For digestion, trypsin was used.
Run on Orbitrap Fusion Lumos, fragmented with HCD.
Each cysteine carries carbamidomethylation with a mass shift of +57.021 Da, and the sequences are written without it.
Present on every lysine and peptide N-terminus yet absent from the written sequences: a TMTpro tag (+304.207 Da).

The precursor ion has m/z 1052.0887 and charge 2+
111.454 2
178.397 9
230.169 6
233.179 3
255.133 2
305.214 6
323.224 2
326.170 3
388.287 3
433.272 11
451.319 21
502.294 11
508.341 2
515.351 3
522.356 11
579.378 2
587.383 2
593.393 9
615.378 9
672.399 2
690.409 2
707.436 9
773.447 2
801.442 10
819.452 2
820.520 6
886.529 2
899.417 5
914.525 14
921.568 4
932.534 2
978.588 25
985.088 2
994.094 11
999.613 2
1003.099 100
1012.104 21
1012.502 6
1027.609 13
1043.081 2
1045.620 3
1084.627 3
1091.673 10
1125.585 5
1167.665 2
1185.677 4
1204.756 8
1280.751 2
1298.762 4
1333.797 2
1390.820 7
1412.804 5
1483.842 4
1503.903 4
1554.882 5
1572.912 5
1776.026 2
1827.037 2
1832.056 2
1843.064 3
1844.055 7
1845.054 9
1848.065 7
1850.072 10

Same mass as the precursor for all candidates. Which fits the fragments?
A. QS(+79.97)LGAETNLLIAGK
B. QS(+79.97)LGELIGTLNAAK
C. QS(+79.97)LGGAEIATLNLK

Candidate B, QS(+79.97)LGELIGTLNAAK. b and y ion matches: 7 for A, 16 for B and 5 for C.

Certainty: very strong
Peaks accounted for: 1003.099: parent-H3PO4(2+), 978.588: y7, 451.319: y1, 914.525: b6-H3PO4, 1027.609: b7-H3PO4, 502.294: b2-H3PO4, 433.272: b1, 522.356: y2, 1091.673: y8, 801.442: b5-H3PO4, 707.436: y4, 615.378: b3-H3PO4, 593.393: y3, 1204.756: y9, 1390.820: y11, 1012.502: b6, 820.520: y5, 305.214: tag ion, 1412.804: b11-H3PO4, 1572.912: y13-H3PO4, 1554.882: b13-H3PO4, 899.417: b5, 1125.585: b7, 921.568: y6, 1483.842: b12-H3PO4, 1503.903: y12, 1185.677: b9-H3PO4, 1298.762: b10-H3PO4, 1084.627: b8-H3PO4, 1043.081: parent-H2O(2+), 672.399: b4-H3PO4, 690.409: y4-NH3, 1333.797: y10